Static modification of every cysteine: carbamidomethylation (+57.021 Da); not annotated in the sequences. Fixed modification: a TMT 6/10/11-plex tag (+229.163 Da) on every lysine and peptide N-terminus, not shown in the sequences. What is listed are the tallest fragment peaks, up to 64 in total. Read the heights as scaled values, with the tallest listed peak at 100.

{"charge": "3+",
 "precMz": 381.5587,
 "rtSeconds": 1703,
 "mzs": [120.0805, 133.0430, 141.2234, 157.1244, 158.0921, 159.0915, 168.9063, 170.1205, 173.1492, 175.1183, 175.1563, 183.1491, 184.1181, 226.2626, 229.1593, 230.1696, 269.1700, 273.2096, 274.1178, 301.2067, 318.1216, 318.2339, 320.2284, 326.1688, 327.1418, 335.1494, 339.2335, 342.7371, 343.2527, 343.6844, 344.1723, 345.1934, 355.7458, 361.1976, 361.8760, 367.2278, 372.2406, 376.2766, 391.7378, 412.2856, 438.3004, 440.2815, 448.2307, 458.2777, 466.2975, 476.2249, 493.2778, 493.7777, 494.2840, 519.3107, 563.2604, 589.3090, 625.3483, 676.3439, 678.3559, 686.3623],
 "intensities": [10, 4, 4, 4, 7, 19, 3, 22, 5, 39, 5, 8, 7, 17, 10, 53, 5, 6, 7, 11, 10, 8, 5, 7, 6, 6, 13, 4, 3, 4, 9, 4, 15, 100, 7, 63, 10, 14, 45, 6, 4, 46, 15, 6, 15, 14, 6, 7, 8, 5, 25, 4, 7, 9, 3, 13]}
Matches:
- ARPLDWR 0.99
PTMs: only the fixed ones
Chemical formula: C49[13C]4H84N15[15N]O12
Theoretical neutral mass: 1141.6559 Da
Precursor error: -1.4 ppm
Explained intensity: 51%
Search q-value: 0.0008
Source protein: tRNA-splicing endonuclease subunit Sen34 (TSEN34, Q9BSV6)
Organism: Homo sapiens
Neutral mass: 1141.654 Da
What each peak is:
- 158.0921: y1-NH3
- 159.0915: immonium W
- 175.1183: y1
- 229.1593: b2++
- 230.1696: cleaved tag
- 269.1700: b3-NH3++
- 273.2096: a1
- 301.2067: b1
- 326.1688: PLD internal
- 343.6844: y5++
- 344.1723: y2-NH3
- 361.1976: y2
- 391.7378: b5++
- 440.2815: b2-NH3
- 476.2249: y3
- 589.3090: y4
- 686.3623: y5

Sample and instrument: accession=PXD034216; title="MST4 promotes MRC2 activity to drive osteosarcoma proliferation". The sample under study is from Homo sapiens. Recorded for this sample: strain: SaOS-2; material: osteosarcoma cells; tmt mix: MST4 overexpression and empty vector control, three replicates each. Enzymatic digestion was performed using trypsin. Fragmentation by HCD; spectra measured on Orbitrap Fusion.